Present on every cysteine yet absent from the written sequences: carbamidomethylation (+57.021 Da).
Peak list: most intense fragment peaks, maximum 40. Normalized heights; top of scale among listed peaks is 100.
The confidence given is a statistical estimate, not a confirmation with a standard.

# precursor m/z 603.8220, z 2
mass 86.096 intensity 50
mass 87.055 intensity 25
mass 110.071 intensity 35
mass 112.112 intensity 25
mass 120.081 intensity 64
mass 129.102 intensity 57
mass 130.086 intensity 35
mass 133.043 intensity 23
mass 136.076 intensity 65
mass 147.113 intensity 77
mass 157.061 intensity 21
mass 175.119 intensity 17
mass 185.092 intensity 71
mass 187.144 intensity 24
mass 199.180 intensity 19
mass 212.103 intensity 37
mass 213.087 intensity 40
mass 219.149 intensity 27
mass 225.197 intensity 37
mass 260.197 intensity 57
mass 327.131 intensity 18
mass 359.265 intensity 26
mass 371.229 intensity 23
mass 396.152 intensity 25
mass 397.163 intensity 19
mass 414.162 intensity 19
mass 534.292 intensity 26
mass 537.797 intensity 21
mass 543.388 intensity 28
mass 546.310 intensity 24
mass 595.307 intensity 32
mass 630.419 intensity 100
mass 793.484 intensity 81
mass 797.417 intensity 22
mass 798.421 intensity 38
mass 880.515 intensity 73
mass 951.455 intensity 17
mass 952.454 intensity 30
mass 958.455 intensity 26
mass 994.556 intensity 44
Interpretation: DPNSYSALVLK
Confidence: very strong
Could also be: none in contention
Elemental formula: C54H87N13O18 | Monoisotopic mass: 1205.6292 Da | Error: +0.2 ppm | Share of listed intensity explained: 69% | Backbone bonds with an ion: 9 of 10 | Residues the ladder does not order: A7-L8
Fragment matches: 147.11: y1; 260.20: y2; 359.27: y3; 543.39: y5; 630.42: y6; 793.48: y7; 880.52: y8; 994.56: y9; 546.31: y10^2; 213.09: b2; 327.13: b3; 414.16: b4; 129.10: y1-H2O; 130.09: y1-NH3; 537.80: y10-NH3^2; 396.15: b4-H2O; 185.09: a2; 595.31: precursor-NH3^2; 212.10: int. PN; 371.23: int. SALV; 86.10: imm L/I; 87.06: imm N; 136.08: imm Y

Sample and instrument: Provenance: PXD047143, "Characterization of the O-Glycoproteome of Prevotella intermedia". Source species: Prevotella intermedia ATCC 25611 = DSM 20706. Conditions of this sample: strain: ATCC 25611. Proteolysis was carried out with trypsin. Spectra were acquired on Orbitrap Fusion Lumos.